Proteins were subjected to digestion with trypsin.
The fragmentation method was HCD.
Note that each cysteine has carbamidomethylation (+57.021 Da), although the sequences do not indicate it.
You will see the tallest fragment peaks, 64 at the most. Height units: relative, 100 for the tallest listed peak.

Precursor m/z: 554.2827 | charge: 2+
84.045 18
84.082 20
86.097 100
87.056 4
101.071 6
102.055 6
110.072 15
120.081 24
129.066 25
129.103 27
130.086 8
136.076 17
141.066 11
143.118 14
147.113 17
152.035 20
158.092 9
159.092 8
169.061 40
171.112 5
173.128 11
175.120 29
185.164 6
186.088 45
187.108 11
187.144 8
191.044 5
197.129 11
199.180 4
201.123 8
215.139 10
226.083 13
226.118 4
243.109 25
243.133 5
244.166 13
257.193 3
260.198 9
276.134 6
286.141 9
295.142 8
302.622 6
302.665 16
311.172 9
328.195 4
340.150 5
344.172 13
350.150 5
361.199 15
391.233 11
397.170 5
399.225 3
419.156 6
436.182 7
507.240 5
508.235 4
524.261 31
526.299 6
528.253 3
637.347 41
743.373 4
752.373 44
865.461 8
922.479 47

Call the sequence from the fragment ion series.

Given a precursor m/z of 554.2827 and a charge of 2+, the neutral mass equals 1106.551 Da.

Stepping through the y ions from the C-terminus, beginning from water plus a proton (19.018):
y1 175.120: +156.102 = R
y2 361.199: +186.079 = W
y3 524.261: +163.062 = Y
y4 637.347: +113.086 = L/I
y5 752.373: +115.026 = D
y6 865.461: +113.088 = L/I
y7 922.479: +57.018 = G
Step from the last y ion to MH+: 185.08 = a gap that could be A + N, or G + Q

Here is the b series, read from the N-terminus and starting from a proton (1.007):
b2 186.088: +185.081 = a gap that could be A + N, or G + Q
b3 243.109: +57.021 = G

So far the sequence reads [185.081 Da]GLDLYWR, with masses in place of the unread parts. I and L are not distinguished.

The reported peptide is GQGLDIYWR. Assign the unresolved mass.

- GQ: calculated 185.080, observed 185.081
Whole peptide: calculated 1106.551 Da, measured 1106.551.

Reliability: secure
Fragment assignments: imm(Q-NH3) (84.045), imm(L/I) (86.097), imm(Q) (101.071), imm(Y) (136.076), internal-GL-CO (143.118), a2 (158.092), imm(W) (159.092), b2-NH3 (169.061), internal-GL (171.112), y1 (175.120), b2 (186.088), b3-NH3 (226.083), b3 (243.109), internal-GLD (286.141), y2-NH3 (344.172), internal-YW (350.150), y2 (361.199), internal-GLDI (399.225), y3-NH3 (507.240), y3 (524.261), y4 (637.347), y5 (752.373), y6 (865.461), y7 (922.479)